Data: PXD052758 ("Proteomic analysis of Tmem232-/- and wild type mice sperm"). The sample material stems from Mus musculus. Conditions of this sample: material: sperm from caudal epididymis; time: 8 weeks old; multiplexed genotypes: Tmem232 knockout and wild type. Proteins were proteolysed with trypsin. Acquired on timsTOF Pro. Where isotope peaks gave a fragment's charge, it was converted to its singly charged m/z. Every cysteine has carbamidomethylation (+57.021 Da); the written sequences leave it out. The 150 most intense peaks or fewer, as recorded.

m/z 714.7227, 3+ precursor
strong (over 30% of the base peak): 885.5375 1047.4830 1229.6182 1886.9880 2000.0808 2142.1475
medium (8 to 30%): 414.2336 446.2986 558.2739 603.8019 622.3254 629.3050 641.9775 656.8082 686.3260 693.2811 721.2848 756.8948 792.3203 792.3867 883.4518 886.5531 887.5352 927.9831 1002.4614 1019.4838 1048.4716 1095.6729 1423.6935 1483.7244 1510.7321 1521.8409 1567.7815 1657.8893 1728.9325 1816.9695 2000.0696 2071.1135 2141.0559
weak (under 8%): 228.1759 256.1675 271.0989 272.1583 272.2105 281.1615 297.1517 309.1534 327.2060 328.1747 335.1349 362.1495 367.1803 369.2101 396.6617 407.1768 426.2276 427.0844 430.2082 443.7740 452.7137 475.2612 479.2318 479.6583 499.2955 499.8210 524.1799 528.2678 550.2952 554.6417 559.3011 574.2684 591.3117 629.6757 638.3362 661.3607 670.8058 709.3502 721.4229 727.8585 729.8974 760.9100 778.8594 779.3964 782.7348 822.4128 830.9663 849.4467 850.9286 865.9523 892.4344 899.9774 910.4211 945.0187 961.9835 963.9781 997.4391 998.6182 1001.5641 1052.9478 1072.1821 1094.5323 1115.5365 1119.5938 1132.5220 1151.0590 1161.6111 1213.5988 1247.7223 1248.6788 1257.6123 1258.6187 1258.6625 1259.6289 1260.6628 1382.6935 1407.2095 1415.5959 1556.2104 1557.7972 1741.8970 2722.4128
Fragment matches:
m/z 256.1675: b3
m/z 272.1583: internal LAS
m/z 327.2060: b4
m/z 367.1803: b8-NH3²⁺
m/z 414.2336: b5
m/z 446.2986: y4
m/z 499.8210: y9²⁺
m/z 622.3254: b7
m/z 629.3050: b12²⁺
m/z 760.9100: y13²⁺
m/z 792.3867: b15²⁺
m/z 883.4518: b17-H2O²⁺
m/z 885.5375: y8
m/z 892.4344: b17²⁺
m/z 899.9774: y16-NH3²⁺
m/z 910.4211: b9
m/z 998.6182: y9
m/z 1019.4838: a10
m/z 1047.4830: b10
m/z 1095.6729: y10
m/z 1229.6182: a12
m/z 1257.6123: b12
m/z 1657.8893: y14
m/z 1728.9325: y15
m/z 1886.9880: y17
m/z 2000.0696: y18
m/z 2071.1135: y19
m/z 2142.1475: precursor
Sequences that fit:
1) AALASAHQCHPLPQTLSVLK	0.99
PTMs: only the fixed ones
Monoisotopic mass: 2141.1415 Da
Explained intensity: 46%
Bonds covered: 14 of 19
From protein: Uridine-cytidine kinase-like 1 (Uckl1, Q91YL3)
Neutral mass: 2141.146 Da
Stretches of unproven order: Q8-C9, P13-T15, V18-K20